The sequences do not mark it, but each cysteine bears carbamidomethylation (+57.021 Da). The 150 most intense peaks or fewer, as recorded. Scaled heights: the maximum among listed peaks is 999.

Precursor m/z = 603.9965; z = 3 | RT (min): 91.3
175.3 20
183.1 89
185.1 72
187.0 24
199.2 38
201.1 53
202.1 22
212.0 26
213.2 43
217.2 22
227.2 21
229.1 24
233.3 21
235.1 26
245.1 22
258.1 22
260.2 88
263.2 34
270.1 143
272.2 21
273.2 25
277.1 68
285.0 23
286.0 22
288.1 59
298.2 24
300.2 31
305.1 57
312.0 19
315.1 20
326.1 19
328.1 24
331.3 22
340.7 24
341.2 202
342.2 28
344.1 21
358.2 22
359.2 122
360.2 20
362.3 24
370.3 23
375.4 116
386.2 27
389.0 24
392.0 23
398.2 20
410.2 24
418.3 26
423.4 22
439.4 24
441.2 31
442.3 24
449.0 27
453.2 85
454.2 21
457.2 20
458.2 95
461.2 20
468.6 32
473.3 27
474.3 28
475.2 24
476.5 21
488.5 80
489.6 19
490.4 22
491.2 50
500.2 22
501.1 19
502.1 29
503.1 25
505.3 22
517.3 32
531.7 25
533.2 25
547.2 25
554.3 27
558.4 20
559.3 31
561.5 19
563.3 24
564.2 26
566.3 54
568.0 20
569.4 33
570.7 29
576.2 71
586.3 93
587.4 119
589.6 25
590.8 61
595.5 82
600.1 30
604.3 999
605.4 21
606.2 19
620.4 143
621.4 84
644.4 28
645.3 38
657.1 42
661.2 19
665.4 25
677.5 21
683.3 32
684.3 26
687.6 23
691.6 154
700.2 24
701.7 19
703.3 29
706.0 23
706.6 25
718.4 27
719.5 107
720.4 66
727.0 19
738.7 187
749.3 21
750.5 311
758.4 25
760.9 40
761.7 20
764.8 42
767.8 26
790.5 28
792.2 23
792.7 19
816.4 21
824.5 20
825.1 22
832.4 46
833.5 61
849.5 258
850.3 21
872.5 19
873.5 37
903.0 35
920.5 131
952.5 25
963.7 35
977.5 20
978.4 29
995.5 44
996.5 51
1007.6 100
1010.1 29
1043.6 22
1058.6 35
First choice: MATAVHRNGSLTPVSLR (60%) or AIIASNIMYIVGQYPR with an M+1 precursor (5%)
Measured neutral mass: 1808.968 Da
Annotation (best match): 288.1 -> y2 | 375.4 -> y3 | 872.5 -> y8 | 1043.6 -> y10 | 441.2 -> b8(2+) | 620.4 -> b12(2+) | 270.1 -> y2-H2O

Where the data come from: The sample was sourced from Mus musculus. Recorded for this sample: material: oncogene-expressing (E1A, HRas G12V) mouse embryonic fibroblasts; genotype: control shRNA (Renilla); medium: DMEM with 10% FBS. Proteins were digested with trypsin. Measured on Orbitrap Eclipse (HCD). Fragment m/z values are accurate only to about 0.5.